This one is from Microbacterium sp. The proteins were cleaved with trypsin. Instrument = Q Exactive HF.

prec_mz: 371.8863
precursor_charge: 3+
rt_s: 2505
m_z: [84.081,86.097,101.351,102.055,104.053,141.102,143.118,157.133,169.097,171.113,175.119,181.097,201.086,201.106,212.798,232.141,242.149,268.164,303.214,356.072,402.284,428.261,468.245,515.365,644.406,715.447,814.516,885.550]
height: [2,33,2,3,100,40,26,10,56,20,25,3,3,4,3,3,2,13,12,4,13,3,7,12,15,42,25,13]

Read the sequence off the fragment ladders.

The precursor, m/z 371.8863 with charge state 3+, has neutral mass 1112.637 Da.

y-ion series, C-terminus onward, starting at 19.018 (water plus a proton):
y1 175.119: +156.101 = R
y2 303.214: +128.095 = K
y3 402.284: +99.070 = V
y4 515.365: +113.081 = L/I
y5 644.406: +129.041 = E
y6 715.447: +71.041 = A
y7 814.516: +99.069 = V
y8 885.550: +71.034 = A
From the last y ion to the whole peptide (MH+): 228.09 = a gap consistent with D + L/I, or E + V, or M + P, or N + N

These singly charged ions give only part of the sequence: (228.09 Da)AVAELVKR. Mass does not tell L from I, so L stands for either.

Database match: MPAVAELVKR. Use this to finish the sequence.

MP weighs 228.093, for the gap of 228.09.
Total: 1112.638 Da calculated, 1112.637 Da from the precursor.

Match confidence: 0.99
What each peak is: 84.081: imm K-NH3 | 86.097: imm L/I | 102.055: imm E | 104.053: imm M | 141.102: int. PA-CO | 143.118: int. AV-CO | 169.097: int. PA | 171.113: int. AV | 175.119: y1 | 201.086: int. AE | 201.106: a2 | 242.149: int. AVA | 268.164: int. PAV | 303.214: y2 | 402.284: y3 | 468.245: int. PAVAE | 515.365: y4 | 644.406: y5 | 715.447: y6 | 814.516: y7 | 885.550: y8